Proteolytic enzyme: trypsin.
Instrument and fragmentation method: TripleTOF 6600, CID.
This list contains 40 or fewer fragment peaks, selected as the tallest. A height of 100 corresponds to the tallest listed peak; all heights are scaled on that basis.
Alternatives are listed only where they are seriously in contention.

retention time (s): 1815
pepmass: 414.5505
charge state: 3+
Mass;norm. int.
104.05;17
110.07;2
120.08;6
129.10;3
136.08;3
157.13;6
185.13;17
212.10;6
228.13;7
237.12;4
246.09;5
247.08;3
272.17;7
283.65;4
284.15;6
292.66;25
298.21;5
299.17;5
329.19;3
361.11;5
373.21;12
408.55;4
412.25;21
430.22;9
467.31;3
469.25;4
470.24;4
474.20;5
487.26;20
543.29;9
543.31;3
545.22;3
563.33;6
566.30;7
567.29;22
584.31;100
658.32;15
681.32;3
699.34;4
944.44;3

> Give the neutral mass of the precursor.
With 1.00728 as the proton mass, (m/z − 1.00728) × 3 = 1240.630 Da.

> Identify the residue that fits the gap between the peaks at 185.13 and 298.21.
A residue mass of 113.08, that of leucine or isoleucine (L/I), matches the observed gap of 113.08.

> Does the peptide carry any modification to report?
No, there is none to report.

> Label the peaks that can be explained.
104.05	imm(M)
157.13	a2
185.13	b2
212.10	int(PN)
228.13	int(IN)
246.09	int(NM)
247.08	int(MD)
272.17	y2
283.65	y5-18(2+)
284.15	y5-17(2+)
292.66	y5(2+)
298.21	b3
299.17	int(AIN)
373.21	y3
408.55	precursor-18(3+)
412.25	b4
469.25	y4-18
470.24	y4-17
487.26	y4
543.29	b5
566.30	y5-18
567.29	y5-17
584.31	y5
658.32	b6
681.32	y6-18
699.34	y6
944.44	y8

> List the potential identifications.
IAINMDPNTPR
Chance of being right: 0.99

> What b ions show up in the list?
b2, b3, b4, b5 and b6.